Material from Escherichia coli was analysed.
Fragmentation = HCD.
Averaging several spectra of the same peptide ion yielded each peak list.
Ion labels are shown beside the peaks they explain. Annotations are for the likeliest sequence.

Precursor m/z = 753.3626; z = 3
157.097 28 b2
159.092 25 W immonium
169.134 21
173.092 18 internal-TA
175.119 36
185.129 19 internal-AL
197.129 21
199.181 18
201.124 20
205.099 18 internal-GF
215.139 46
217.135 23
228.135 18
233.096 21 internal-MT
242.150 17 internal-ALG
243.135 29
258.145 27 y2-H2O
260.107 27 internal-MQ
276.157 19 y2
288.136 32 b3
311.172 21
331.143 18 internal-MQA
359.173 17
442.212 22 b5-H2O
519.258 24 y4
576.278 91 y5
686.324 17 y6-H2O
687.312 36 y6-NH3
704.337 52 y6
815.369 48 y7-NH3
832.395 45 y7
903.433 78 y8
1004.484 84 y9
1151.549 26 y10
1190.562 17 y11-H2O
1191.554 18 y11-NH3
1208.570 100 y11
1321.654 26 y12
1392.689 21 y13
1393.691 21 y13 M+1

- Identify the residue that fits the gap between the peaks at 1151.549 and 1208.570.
  Measured gap 57.021 versus residue mass 57.021: a match to glycine (G).

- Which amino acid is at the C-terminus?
  Lysine [K].

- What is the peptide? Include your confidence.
  GVMTAFMQALGFTAQQGGWEK
Match confidence: firm, 99%

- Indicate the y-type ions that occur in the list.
  y2, y4, y5, y6, y7, y8, y9, y10, y11, y12 and y13.

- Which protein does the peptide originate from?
  PanD regulatory factor (panZ, P37613), residues 106 to 126.

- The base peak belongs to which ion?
  Ion y11 is the peak at m/z 1208.570: the last 11 residues (GFTAQQGGWEK), charge 1+.